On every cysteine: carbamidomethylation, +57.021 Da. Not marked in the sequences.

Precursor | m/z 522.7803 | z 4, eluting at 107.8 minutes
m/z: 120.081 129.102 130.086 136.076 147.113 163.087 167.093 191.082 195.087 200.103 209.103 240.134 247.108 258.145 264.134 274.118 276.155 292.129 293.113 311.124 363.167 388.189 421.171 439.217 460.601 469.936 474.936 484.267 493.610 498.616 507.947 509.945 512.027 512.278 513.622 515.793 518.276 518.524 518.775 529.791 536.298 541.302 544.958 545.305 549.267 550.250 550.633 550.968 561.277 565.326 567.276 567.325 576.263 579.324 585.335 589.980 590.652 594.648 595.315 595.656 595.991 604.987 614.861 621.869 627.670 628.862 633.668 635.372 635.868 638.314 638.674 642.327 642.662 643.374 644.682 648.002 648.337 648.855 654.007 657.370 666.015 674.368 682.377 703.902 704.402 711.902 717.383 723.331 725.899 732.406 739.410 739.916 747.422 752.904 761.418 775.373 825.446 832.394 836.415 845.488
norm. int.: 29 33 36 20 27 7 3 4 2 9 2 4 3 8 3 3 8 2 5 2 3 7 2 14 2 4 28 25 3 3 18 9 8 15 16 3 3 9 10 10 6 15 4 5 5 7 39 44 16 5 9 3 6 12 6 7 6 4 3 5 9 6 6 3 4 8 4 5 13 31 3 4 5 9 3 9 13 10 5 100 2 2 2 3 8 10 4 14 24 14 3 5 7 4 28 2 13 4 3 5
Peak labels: Imm-F 120.081; y1-H2O 129.102; y1-NH3 130.086; Imm-Y 136.076; y1 147.113; a1 163.087; internal GH-CO 167.093; b1 191.082; internal GH 195.087; internal AQ 200.103; internal HA 209.103; y2-H2O 258.145; internal QY-CO 264.134; y2 276.155; internal QY 292.129; internal YE 293.113; internal AQY 363.167; y6^2+ 388.189; internal QYE 421.171; y3 439.217; b12^3+ 484.267; b13^3+ 507.947; y13^3+ 509.945; parent-H2O^4+ 518.276; parent-NH3^4+ 518.524; parent-NH3^4+ 13C 518.775; b8^2+ 529.791; y4-H2O 549.267; y4-NH3 550.250; b14^3+ 550.633; b14^3+ 13C 550.968; b4 561.277; y4 567.276; b9^2+ 579.324; b15^3+ 604.987; b10^2+ 628.862; y5 638.314; b16^3+ 648.002; b16^3+ 13C 648.337; b11-NH3^2+ 648.855; b11^2+ 657.370; b5 674.368; b12-NH3^2+ 717.383; b12^2+ 725.899; b13-NH3^2+ 752.904; b13^2+ 761.418; y6 775.373; b14^2+ 825.446; y7 832.394
Candidate: [+43.0058]-FVRDLVREVVGHAQYEK
Posterior probability: 0.80
Not ruled out: none in contention

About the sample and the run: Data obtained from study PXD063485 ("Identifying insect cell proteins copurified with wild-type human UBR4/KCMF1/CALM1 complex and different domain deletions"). This one is from Trichoplusia ni. Experimental condition: strain: High Five cells; material: purified recombinant human UBR4/KCMF1/CALM1 complex with copurified insect proteins; extract: HisTrap affinity and size-exclusion purification. For digestion, trypsin was used. Note that the data were acquired on Orbitrap Exploris 480 with HCD fragmentation.